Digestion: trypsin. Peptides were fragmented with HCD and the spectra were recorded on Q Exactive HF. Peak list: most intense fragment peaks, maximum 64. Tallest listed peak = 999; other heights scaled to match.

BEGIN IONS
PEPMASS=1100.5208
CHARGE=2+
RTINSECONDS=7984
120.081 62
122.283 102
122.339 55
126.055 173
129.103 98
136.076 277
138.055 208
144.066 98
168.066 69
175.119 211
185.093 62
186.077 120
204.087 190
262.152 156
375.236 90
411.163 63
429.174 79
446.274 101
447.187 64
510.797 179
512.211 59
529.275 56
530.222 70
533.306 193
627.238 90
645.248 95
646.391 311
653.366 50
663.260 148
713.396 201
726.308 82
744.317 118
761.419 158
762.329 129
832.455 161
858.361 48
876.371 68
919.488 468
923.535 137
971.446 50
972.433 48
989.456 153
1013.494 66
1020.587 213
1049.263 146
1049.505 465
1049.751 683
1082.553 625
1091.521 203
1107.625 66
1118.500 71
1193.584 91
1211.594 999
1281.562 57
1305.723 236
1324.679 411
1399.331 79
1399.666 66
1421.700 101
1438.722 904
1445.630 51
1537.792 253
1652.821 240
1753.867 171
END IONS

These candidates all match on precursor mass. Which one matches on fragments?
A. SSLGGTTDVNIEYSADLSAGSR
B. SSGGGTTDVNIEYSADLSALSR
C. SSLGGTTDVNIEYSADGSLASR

SSGGGTTDVNIEYSADLSALSR, option B.

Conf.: 0.99
Labelled peaks: y11 = 1211.594, y13 = 1438.722, y10 = 1082.553, y9 = 919.488, y12 = 1324.679, y6 = 646.391, imm Y = 136.076, y14 = 1537.792, y15 = 1652.821, y1 = 175.119, prec-H2O++ = 1091.521, y5 = 533.306, y16 = 1753.867, y8 = 832.455, y7 = 761.419, y2 = 262.152, b11 = 989.456, b8 = 663.260, b9 = 762.329, b9-H2O = 744.317, y4 = 446.274, y13-NH3 = 1421.700, b8-H2O = 645.248, y11-H2O = 1193.584, y3 = 375.236, b6-H2O = 429.174, b12 = 1118.500, b7-H2O = 530.222, b10 = 876.371, y20++ = 1013.494, b6 = 447.187, b13 = 1281.562, b11-H2O = 971.446, b11-NH3 = 972.433, b10-H2O = 858.361